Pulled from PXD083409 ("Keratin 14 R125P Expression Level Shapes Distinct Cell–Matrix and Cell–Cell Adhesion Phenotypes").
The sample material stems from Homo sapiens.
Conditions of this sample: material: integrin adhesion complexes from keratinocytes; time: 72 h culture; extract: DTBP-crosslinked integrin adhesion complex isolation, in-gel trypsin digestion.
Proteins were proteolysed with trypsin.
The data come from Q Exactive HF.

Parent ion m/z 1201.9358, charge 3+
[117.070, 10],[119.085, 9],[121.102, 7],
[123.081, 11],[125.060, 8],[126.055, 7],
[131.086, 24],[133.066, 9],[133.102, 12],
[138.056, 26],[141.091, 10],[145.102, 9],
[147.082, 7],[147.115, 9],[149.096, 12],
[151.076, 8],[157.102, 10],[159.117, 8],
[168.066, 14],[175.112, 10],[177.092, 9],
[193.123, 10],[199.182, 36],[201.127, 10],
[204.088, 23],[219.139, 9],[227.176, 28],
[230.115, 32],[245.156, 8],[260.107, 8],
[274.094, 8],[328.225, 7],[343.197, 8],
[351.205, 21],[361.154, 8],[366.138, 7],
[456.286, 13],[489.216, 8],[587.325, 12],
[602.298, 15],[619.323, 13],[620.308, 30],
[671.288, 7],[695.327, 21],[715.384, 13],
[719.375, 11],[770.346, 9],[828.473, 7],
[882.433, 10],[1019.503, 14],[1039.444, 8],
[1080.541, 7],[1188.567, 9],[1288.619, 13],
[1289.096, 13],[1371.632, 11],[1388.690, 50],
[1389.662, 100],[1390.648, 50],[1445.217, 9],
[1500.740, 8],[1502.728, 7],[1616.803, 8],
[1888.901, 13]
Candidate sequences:
- LITQMQLSLAESEASLGNTNIPASDHYVGPN(deam)GFK (0.95)
PTMs: deamidation on N31
Theoretical neutral mass: 3602.7563 Da
Precursor error: +8.1 ppm
Intensity explained: 56%
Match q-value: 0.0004
Neutral mass: 3602.786 Da
Stretches of unproven order: S8-L9, A10-E11, S12-E13, A14-L16, G17-T19, P22-D25, G29-N31, G32-F33
Ion assignments: 147.115 y1 +K; 351.205 y3 +GF; 620.308 y6 +GPN(deam); 719.375 y7 +V; 882.433 y8 +Y; 1019.503 y9 +H; 1389.662 y13; 695.327 y13^2+; 1502.728 y14 +I; 1616.803 y15 +N; 1888.901 y18 +GNT; 1080.541 y21^2+ +ASL; 1188.567 y23^2+ +SE; 1288.619 y25^2+ +AE; 1388.690 y27^2+ +SL; 1445.217 y28^2+ +L; 227.176 b2 +LI; 328.225 b3 +T; 456.286 b4 +Q; 587.325 b5 +M; 715.384 b6 +Q; 828.473 b7 +L; 1371.632 y13-H2O; 1500.740 y29-NH3^2+; 199.182 a2; 230.115 internal-TQ; 260.107 internal-QM; 343.197 internal-ITQ; 361.154 internal-TQM; 489.216 internal-TQMQ